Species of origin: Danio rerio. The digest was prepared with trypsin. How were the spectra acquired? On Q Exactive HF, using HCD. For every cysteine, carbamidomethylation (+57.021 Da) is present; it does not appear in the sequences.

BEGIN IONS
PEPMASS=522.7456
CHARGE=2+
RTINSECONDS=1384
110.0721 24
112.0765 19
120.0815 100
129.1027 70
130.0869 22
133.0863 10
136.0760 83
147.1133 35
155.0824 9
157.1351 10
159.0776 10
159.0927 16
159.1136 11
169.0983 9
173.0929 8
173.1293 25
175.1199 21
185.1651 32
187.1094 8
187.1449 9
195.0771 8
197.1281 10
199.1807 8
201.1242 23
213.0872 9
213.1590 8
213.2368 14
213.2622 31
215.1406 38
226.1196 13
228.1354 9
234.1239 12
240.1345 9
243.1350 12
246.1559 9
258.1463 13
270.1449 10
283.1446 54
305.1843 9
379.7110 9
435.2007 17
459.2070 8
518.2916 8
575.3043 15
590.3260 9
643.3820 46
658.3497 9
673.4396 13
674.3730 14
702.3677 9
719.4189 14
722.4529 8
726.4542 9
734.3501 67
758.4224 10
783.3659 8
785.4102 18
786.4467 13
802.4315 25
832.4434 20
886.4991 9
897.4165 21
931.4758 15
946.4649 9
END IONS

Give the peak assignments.
* 120.0815 = imm F
* 129.1027 = y1-H2O
* 130.0869 = y1-NH3
* 136.0760 = imm Y
* 147.1133 = y1
* 258.1463 = y2-NH3
* 283.1446 = a2
* 435.2007 = y3
* 734.3501 = y6
* 897.4165 = y7

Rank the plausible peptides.
FYGELCQK (confidence 0.98)

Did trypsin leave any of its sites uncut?
None were missed.

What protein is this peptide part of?
DNA-dependent protein kinase catalytic subunit (prkdc, E7F4J7), residues 171 to 178.

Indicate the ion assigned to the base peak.
m/z 120.0815: imm F, the immonium ion of phenylalanine.

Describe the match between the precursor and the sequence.
Computed m/z 522.7446, giving +1.9 ppm error.